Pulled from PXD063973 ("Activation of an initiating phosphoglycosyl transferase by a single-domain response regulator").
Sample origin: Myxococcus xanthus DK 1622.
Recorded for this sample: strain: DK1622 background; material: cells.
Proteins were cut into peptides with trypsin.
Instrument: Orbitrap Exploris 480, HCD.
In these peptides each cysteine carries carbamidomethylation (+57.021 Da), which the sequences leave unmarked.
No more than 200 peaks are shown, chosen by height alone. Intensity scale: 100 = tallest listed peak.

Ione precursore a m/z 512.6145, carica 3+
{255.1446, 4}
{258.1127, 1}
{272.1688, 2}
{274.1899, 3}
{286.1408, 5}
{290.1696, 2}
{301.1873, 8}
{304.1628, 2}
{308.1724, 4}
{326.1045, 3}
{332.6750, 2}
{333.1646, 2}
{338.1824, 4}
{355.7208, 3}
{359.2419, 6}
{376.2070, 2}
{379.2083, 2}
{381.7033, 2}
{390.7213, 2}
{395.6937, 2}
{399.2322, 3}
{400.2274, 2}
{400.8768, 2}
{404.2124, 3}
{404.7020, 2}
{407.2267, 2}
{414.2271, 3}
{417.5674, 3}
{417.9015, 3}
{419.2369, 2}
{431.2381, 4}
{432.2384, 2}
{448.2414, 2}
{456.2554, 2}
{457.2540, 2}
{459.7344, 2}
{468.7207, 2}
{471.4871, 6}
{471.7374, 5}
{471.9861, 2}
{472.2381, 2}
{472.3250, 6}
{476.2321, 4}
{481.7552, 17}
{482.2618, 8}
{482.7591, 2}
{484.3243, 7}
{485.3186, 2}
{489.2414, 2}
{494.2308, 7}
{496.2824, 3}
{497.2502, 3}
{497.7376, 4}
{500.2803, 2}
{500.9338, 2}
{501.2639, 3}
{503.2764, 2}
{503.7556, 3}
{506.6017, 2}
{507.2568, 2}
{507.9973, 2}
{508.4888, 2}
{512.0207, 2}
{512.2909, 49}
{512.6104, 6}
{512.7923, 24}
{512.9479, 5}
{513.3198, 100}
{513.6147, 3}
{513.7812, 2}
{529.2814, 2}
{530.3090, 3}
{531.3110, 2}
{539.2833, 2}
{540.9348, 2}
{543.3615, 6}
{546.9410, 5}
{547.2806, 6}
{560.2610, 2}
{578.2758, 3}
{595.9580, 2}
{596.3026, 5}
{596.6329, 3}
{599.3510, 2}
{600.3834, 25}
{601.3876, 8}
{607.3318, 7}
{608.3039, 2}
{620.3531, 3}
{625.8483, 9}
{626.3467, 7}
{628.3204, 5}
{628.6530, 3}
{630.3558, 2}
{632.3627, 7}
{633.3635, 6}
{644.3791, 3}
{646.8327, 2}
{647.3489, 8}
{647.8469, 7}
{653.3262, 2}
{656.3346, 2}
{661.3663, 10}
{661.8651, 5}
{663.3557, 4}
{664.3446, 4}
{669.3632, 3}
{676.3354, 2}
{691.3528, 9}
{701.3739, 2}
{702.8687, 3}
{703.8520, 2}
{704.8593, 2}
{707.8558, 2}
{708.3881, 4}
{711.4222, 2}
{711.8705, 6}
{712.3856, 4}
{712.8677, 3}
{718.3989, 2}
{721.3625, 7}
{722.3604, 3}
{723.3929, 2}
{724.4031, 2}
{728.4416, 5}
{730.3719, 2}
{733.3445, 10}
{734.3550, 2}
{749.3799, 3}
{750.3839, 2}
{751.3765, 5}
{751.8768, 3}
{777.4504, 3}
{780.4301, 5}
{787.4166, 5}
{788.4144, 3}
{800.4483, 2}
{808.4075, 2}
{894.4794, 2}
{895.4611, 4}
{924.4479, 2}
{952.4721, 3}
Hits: {"AHVADIGGSQGALLAR": "99%"}
Chemical formula: C65H110N22O21
Mass error: +0.1 ppm
Share of listed intensity explained: 18%
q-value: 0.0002
Precursor neutral mass: 1534.822 Da
Cleavage: one end was not made by the enzyme
Order taken from the database: A1-V3, L14-R16
Labelled peaks:
  286.1408 internal-VAD
  304.1628 b6++
  308.1724 b3
  332.6750 b7++
  359.2419 y3
  379.2083 b4
  395.6937 b9-H2O++
  399.2322 y8-H2O++
  404.7020 b9++
  456.2554 y10-H2O++
  459.7344 b10-H2O++
  472.3250 y4
  476.2321 b5-H2O
  494.2308 b5
  497.2502 b11++
  506.6017 parent-H2O+++
  543.3615 y5
  600.3834 y6
  601.3876 y6 iso1
  607.3318 b6
  664.3446 b7
  711.4222 y7-NH3
  721.3625 b8
  722.3604 b8 iso1
  728.4416 y7
  808.4075 b9